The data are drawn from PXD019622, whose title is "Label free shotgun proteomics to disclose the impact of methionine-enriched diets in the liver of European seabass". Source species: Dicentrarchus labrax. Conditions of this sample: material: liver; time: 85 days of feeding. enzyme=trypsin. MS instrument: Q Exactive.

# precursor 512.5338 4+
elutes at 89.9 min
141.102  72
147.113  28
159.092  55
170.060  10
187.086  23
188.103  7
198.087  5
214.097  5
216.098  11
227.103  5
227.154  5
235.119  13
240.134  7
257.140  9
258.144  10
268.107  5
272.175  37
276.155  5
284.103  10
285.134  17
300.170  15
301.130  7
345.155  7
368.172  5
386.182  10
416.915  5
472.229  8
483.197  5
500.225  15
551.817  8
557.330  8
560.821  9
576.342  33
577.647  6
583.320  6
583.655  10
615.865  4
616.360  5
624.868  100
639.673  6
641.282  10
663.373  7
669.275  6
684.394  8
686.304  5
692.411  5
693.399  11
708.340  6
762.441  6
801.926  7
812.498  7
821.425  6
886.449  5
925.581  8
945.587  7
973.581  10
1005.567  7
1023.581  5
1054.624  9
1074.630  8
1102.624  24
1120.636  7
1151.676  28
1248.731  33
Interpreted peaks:
624.87 y_11 2+
159.09 W immonium
272.18 a_2
1248.73 y_11
576.34 y_10 2+
147.11 y_1
1151.68 y_10
285.13 internal-FH
300.17 b_2
500.23 internal-NTFH
235.12 internal-HP
216.10 internal-NT
693.40 y_12 2+
258.14 y_2-H2O
583.66 y_15 3+ isotope
386.18 internal-TFH
257.14 internal-FH-CO
1054.62 y_9
684.39 y_12-H2O 2+
925.58 y_8
557.33 y_5
188.10 internal-NT-CO
301.13 internal-WN
812.50 y_7
821.43 b_14-NH3 2+
583.32 y_15 3+
198.09 internal-NT-H2O
227.10 internal-PE
368.17 internal-TFH-H2O
692.41 internal-PPELVR
276.16 y_2
416.92 y_11 3+
616.36 y_11-NH3 2+
615.87 y_11-H2O 2+
Peptide call: LWNTFHPPELVRPALEK
Probability: 99%
Precursor mass error: +0.5 ppm; Bond coverage: 10 of 16; Order not shown by the fragments: L1-W2, N3-F5, V11-R12, P13-L15